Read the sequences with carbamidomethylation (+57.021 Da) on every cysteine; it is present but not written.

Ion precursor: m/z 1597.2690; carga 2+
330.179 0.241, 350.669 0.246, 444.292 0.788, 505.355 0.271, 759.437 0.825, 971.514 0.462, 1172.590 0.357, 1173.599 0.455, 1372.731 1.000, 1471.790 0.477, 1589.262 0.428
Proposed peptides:
1. DMIDQGFYITNTGEHVSINSPDSIDVLGR, 0.60
Neutral mass: 3192.523 Da
Peak assignments: y4+ (444.292); y7+ (759.437); y9+ (971.514); y11+ (1172.590); y11+ 13C (1173.599); y13+ (1372.731); y14+ (1471.790)

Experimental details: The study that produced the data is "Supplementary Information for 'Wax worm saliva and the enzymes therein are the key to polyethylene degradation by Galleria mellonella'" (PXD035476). In terms of species, the sample is from Galleria mellonella. The sample: material: saliva; time: larva; medium: beeswax. Peptides were produced with trypsin as the protease. Measurements were performed with Q Exactive HF as the instrument.